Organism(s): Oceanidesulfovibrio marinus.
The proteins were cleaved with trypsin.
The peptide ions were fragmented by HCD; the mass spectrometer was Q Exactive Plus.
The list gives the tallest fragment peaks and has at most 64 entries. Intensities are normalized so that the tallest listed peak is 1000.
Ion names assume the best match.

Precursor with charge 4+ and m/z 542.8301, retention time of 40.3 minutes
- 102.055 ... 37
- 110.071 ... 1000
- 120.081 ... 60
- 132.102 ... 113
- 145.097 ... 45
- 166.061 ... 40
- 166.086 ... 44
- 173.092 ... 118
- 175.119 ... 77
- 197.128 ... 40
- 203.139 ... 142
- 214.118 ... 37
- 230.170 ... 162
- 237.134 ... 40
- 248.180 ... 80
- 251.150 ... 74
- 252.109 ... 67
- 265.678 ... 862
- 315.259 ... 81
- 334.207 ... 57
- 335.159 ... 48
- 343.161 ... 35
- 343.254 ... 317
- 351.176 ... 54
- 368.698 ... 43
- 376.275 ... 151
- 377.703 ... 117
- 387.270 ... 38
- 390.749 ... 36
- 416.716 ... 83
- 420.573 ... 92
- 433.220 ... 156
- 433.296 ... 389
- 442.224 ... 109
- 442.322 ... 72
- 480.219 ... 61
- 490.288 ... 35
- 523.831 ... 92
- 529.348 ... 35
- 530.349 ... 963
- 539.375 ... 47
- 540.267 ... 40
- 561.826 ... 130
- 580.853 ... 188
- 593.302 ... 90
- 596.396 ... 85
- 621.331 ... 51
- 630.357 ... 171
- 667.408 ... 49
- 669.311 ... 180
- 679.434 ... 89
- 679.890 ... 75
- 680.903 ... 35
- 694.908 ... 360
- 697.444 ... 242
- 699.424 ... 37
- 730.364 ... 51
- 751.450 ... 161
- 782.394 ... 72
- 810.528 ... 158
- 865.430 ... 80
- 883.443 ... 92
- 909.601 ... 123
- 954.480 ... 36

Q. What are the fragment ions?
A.
- 376.275: y1
- 433.296: y2
- 530.349: y3
- 265.678: y3(2+)
- 667.408: y4
- 334.207: y4(2+)
- 390.749: y5(2+)
- 561.826: y8(2+)
- 630.357: y9(2+)
- 420.573: y9(3+)
- 679.890: y10(2+)
- 343.254: b1
- 539.375: b3
- 596.396: b4
- 697.444: b5
- 810.528: b6
- 909.601: b7
- 523.831: b8(2+)
- 580.853: b9(2+)
- 694.908: b11(2+)
- 751.450: b12(2+)
- 679.434: b5-H2O
- 315.259: a1
- 197.128: internal-PV
- 214.118: internal-NV
- 237.134: internal-VH
- 251.150: internal-LH
- 252.109: internal-HN
- 343.161: internal-NVE
- 351.176: internal-VHN
- 480.219: internal-HNVE
- 102.055: imm E
- 110.071: imm H
- 230.170: intact tag

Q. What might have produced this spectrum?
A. (+229.16)-IPVGTIVHNVELHPGK(+229.16)
Reliability: very strong

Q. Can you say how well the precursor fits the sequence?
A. That is an error of +1.4 ppm, since the calculated m/z is 542.8294.

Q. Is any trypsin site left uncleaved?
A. Zero.

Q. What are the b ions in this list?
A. b1, b3, b4, b5, b6, b7, b8, b9, b11 and b12.